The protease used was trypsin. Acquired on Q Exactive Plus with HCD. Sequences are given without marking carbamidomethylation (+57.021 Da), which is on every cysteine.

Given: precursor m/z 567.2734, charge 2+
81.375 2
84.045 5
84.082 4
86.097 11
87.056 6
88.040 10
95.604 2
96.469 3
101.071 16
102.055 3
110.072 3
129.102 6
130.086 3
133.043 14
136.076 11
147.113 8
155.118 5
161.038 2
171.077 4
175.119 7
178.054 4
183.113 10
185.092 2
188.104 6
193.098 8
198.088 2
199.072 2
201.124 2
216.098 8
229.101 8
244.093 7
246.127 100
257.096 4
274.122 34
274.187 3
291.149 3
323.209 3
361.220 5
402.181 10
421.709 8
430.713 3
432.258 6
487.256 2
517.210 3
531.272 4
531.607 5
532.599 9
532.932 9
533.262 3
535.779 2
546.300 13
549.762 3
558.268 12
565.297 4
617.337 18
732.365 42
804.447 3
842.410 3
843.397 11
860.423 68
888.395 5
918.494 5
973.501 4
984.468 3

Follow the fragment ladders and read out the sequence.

From precursor m/z 567.2734 and charge 2+, the neutral mass comes to 1132.532 Da.

Stepping through the y ions from the C-terminus, beginning from water plus a proton (19.018):
y1 175.119: +156.101 = R
y2 274.187: +99.068 = V
y3 361.220: +87.033 = S
y4 432.258: +71.038 = A
y5 546.300: +114.042 = N
y6 617.337: +71.037 = A
y7 732.365: +115.028 = D
y8 860.423: +128.058 = Q
y9 973.501: +113.078 = L/I
The whole peptide (MH+) lies 160.04 above the last y ion, matching C(+57.02)

b series, N-terminal end first, starting from the mass of a proton (1.007):
b2 274.122: +273.115 = perhaps C(+57.02) + L/I, or S + W (order unknown)
b3 402.181: +128.059 = Q
b4 517.210: +115.029 = D

Peptide matched to the spectrum: CLQDANASVR, computed mass 1132.530 Da. The masses do not tell L from I, so that choice is not read from the ladders.

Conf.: secure, 99%
What each peak is: 84.05 [Q-NH3 immonium] | 86.10 [L/I immonium] | 87.06 [N immonium] | 88.04 [D immonium] | 101.07 [Q immonium] | 133.04 [a1] | 175.12 [y1] | 216.10 [QD-CO internal] | 244.09 [QD internal] | 246.13 [a2] | 274.12 [b2] | 274.19 [y2] | 361.22 [y3] | 402.18 [b3] | 421.71 [y8-H2O++] | 430.71 [y8++] | 432.26 [y4] | 487.26 [y9++] | 517.21 [b4] | 546.30 [y5] | 558.27 [precursor-H2O++] | 617.34 [y6] | 732.37 [y7] | 842.41 [y8-H2O] | 843.40 [y8-NH3] | 860.42 [y8] | 973.50 [y9]